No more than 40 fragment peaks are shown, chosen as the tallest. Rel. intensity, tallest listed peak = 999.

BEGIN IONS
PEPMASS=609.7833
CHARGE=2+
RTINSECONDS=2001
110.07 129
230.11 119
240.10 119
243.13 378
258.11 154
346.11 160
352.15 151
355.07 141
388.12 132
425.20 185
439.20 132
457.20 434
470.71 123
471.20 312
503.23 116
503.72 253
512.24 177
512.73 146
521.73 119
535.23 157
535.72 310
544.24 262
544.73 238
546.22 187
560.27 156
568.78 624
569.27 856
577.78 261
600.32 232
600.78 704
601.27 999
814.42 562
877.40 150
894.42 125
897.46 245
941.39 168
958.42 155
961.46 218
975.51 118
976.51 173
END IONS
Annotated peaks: {"y6": 814.42, "y7 +M[+15.9949]": 961.46, "b2 +QE": 258.11, "b7": 958.42, "b8^2+ +E": 544.24, "y2-H2O": 243.13, "y7-CH4SO": 897.46, "b2-H2O": 240.10, "b3-NH3": 388.12, "b7-CH4SO": 894.42, "b7-NH3": 941.39, "b7-H2O^2+": 470.71, "b7-NH3^2+": 471.20, "b8-H2O^2+": 535.23, "b8-NH3^2+": 535.72, "a2": 230.11, "precursor-CH4SO^2+": 577.78, "precursor-H2O^2+": 600.78, "precursor-NH3^2+": 601.27, "imm H": 110.07}
Sequence: QEM[+15.9949]PRYHEL
Match probability: 99%
Mods: oxidation on M3 | Share of listed intensity explained: 54% | Cleavages seen: 4 of 8 | Protein: Nectin-2 (NECTIN2, Q92692) | Organism: Homo sapiens | Measured neutral mass: 1217.552 Da | Order taken from the database: Q1-E2, P4-H7

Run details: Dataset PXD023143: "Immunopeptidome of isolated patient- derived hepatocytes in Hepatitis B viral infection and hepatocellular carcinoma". The sample under study is from Homo sapiens. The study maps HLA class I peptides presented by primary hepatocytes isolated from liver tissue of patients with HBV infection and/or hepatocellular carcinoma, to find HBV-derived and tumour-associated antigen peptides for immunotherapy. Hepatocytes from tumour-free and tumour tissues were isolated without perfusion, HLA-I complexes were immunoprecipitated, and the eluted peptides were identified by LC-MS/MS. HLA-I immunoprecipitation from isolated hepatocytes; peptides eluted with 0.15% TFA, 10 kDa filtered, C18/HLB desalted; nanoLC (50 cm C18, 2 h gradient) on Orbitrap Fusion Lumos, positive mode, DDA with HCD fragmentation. The sample: extract: HLA-I bound peptides (immunoprecipitation). Which protease was used? None; the peptides were measured undigested. The mass spectrometer used was Orbitrap Fusion Lumos, with HCD as the fragmentation method.